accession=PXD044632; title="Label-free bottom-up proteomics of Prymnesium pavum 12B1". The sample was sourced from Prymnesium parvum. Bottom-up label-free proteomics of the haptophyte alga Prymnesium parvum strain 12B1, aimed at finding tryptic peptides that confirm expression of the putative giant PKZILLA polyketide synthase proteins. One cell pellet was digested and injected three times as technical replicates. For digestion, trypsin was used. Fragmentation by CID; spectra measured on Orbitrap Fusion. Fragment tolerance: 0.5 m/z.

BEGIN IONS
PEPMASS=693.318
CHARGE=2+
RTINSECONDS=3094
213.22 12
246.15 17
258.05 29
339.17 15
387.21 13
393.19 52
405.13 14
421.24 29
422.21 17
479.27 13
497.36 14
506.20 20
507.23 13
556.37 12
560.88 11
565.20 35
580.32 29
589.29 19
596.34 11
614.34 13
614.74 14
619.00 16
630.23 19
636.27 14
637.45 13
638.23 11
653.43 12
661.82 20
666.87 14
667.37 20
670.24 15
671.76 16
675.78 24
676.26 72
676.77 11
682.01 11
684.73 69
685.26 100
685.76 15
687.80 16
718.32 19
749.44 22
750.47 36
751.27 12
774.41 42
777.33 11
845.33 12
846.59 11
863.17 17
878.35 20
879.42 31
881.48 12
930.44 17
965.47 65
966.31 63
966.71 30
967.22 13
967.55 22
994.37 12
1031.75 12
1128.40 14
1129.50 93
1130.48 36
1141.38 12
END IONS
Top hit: TGVYSENELM[+15.9949]AR, confident, 99%
Modified residues: oxidation on M10
Formula: C57H92N16O22S
Explained intensity: 32%
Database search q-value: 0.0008
From protein: Sugar phosphate transporter domain-containing protein (AB1Y20_023510, A0AB34JFM8)
Protein's organism: Prymnesium parvum
Order taken from the database: T1-G2, N7-E8, A11-R12
Marked peaks: 246.15 y2; 393.19 y3; 506.20 y4; 749.44 y6; 878.35 y7; 965.47 y8; 1128.40 y9; 565.20 y9++; 614.34 y10++; 258.05 b3; 421.24 b4; 684.73 parent-H2O++; 685.26 parent-NH3++